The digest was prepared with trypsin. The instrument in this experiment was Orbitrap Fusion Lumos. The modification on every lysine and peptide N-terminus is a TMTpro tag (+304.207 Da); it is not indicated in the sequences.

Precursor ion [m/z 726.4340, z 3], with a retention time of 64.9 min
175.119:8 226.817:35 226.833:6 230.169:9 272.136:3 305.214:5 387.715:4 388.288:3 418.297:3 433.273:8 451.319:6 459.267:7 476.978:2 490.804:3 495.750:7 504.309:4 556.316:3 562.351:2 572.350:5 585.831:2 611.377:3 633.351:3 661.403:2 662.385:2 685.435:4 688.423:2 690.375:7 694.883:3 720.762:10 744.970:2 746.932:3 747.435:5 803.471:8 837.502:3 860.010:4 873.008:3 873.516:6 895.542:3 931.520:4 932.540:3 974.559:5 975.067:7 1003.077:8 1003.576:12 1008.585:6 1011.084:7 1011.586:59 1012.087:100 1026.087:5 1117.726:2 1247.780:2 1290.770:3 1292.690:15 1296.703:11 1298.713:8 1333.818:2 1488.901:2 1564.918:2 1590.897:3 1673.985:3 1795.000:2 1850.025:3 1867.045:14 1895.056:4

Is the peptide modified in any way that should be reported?
No modification to report.

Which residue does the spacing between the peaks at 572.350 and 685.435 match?
The gap is 113.085, which matches leucine or isoleucine (L/I), residue mass 113.084.

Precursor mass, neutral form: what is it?
In daltons, 2176.280, from (m/z − 1.00728) × 3.

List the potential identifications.
QAGELQEKLIAVNR (99%)

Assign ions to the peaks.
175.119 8 y1
226.817 35 ?
226.833 6 ?
230.169 9 ?
272.136 3 y2-NH3
305.214 5 tag ion
387.715 4 ?
388.288 3 ?
418.297 3 ?
433.273 8 b1
451.319 6 ?
459.267 7 y4
476.978 2 ?
490.804 3 ?
495.750 7 ?
504.309 4 b2
556.316 3 ?
562.351 2 ?
572.350 5 y5
585.831 2 ?
611.377 3 ?
633.351 3 ?
661.403 2 ?
662.385 2 ?
685.435 4 y6
688.423 2 ?
690.375 7 b4
694.883 3 ?
720.762 10 prec-NH3+++
744.970 2 ?
746.932 3 b8++
747.435 5 b8++ M+1
803.471 8 ?
837.502 3 y12++
860.010 4 b10++
873.008 3 y13++
873.516 6 y13++ M+1
895.542 3 b11++
931.520 4 b6
932.540 3 ?
974.559 5 ?
975.067 7 ?
1003.077 8 ?
1003.576 12 ?
1008.585 6 ?
1011.084 7 ?
1011.586 59 ?
1012.087 100 ?
1026.087 5 ?
1117.726 2 y7
1247.780 2 ?
1290.770 3 ?
1292.690 15 ?
1296.703 11 ?
1298.713 8 ?
1333.818 2 ?
1488.901 2 ?
1564.918 2 ?
1590.897 3 ?
1673.985 3 y12
1795.000 2 ?
1850.025 3 ?
1867.045 14 ?
1895.056 4 ?

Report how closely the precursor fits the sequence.
Theory gives m/z 726.4348; the error is then -1.1 ppm.

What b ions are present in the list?
b1, b2, b4, b6, b8, b10 and b11.

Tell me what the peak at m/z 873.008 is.
Ion: y13++. m/z: 873.008. Corresponds to the last 13 residues (AGELQEKLIAVNR), charge 2+.